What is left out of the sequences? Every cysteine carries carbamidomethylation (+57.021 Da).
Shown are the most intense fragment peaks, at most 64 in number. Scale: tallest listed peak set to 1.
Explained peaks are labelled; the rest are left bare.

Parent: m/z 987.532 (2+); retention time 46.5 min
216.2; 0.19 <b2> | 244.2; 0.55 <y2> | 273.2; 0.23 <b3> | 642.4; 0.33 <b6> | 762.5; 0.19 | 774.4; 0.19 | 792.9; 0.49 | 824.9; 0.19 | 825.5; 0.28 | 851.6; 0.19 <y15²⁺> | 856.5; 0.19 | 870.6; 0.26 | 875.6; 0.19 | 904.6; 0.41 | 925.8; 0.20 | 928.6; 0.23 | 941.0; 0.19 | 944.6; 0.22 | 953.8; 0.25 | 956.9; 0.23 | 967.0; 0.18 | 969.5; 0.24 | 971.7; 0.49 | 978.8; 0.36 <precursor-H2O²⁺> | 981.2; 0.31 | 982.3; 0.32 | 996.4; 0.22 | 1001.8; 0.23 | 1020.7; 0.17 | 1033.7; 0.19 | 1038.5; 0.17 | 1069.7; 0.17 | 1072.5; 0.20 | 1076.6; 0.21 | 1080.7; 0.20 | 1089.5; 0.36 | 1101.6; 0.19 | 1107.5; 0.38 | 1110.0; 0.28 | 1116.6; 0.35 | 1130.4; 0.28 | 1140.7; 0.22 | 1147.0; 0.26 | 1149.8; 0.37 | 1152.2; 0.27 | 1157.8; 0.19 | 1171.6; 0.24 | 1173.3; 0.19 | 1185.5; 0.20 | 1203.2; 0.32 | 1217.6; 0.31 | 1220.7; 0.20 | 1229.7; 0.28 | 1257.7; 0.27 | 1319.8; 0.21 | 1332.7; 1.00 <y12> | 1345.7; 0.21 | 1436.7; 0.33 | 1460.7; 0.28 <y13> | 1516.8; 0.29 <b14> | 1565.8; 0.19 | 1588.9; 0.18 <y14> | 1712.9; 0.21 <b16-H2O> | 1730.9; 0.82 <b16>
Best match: NTGIKKPDYLATVDVDPK
Assignment confidence: probable
Competing matches: none in contention
Monoisotopic mass: 1973.0470 Da; Explained intensity: 26%; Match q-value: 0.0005; Source protein: Methanethiol oxidase (LOC110081523, A0A6J0TZM2); Location: 34-51; Stretches of unproven order: N1-T2, P7-D14, V15-D16, P17-K18

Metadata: The biological material was derived from Pogona vitticeps. Protease: trypsin. Instrument for these spectra: Orbitrap Fusion Lumos. Fragments were measured at unit resolution, so match them within 0.5 m/z.